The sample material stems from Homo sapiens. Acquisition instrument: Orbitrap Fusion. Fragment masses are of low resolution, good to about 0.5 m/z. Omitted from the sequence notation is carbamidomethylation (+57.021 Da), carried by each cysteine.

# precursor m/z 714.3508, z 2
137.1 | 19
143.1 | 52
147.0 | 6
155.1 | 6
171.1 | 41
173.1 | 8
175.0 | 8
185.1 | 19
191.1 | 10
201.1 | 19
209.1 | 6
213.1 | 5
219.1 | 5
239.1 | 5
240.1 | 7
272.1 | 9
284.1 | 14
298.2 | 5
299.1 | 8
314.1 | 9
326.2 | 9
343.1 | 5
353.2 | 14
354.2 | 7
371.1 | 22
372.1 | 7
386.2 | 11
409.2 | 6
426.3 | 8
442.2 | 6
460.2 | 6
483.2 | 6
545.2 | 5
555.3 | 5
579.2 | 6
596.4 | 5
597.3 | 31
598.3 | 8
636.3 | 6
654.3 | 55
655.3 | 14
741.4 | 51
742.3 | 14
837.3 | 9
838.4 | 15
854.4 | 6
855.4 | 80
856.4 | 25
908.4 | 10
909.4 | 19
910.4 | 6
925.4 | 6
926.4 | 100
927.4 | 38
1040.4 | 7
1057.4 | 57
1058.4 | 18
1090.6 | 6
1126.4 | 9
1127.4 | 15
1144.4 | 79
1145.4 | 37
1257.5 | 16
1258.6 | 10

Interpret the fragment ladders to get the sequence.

For the precursor at m/z 714.3508 in charge state 2+, the neutral mass is 1426.687 Da.

y-ion series, C-terminus onward, starting at 19.018 (water plus a proton):
y 185.1: +166.1 = residues not identified by this step
y 299.1: +114.0 = N
y 386.2: +87.1 = S
y 597.3: +211.1 = possibly N + P
y 654.3: +57.0 = G
y 741.4: +87.1 = S
y 855.4: +114.0 = N
y 926.4: +71.0 = A
y 1057.4: +131.0 = M
y 1144.4: +87.0 = S
y 1257.5: +113.1 = L/I
Going from the last y ion to the whole peptide (MH+): 170.2 = possibly A + V, or G + L/I

With a proton (1.007) as the starting point, the b ladder from the N-terminus reads:
b2 171.1: +170.1 = possibly A + V, or G + L/I
b3 284.1: +113.0 = L/I
b4 371.1: +87.0 = S

Together the steps give [170.1 Da]LSMANSG[211.1 Da]SN[166.1 Da], with each open stretch written as its mass. L stands for leucine or isoleucine, which have the same mass.

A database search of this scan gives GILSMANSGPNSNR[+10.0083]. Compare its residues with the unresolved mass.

Gap 170.1 -> GI (170.106)
Gap 211.1 -> PN (211.096)
Gap 166.1 -> R[+10.0083] (166.109)
The whole peptide comes to 1426.686 Da, against 1426.687 measured.

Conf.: 0.99
Matched peaks: 926.4 [y9], 855.4 [y8], 1144.4 [y11], 1057.4 [y10], 654.3 [y6], 143.1 [a2], 741.4 [y7], 171.1 [b2], 927.4 [y9 iso1], 1145.4 [y11 iso1], 597.3 [y5], 856.4 [y8 iso1], 371.1 [b4], 909.4 [y9-NH3], 185.1 [y1], 1058.4 [y10 iso1], 1257.5 [y12], 838.4 [y8-NH3], 1127.4 [y11-NH3], 742.3 [y7 iso1], 284.1 [b3], 655.3 [y6 iso1], 353.2 [b4-H2O], 386.2 [y3], 1258.6 [y12 iso1], 908.4 [y9-H2O], 837.3 [y8-H2O], 1126.4 [y11-H2O], 299.1 [y2], 598.3 [y5 iso1], 1040.4 [y10-NH3], 372.1 [b4 iso1], 483.2 [y4-NH3], 636.3 [y6-H2O], 579.2 [y5-H2O], 555.3 [b6-H2O], 545.2 [a6], 343.1 [a4]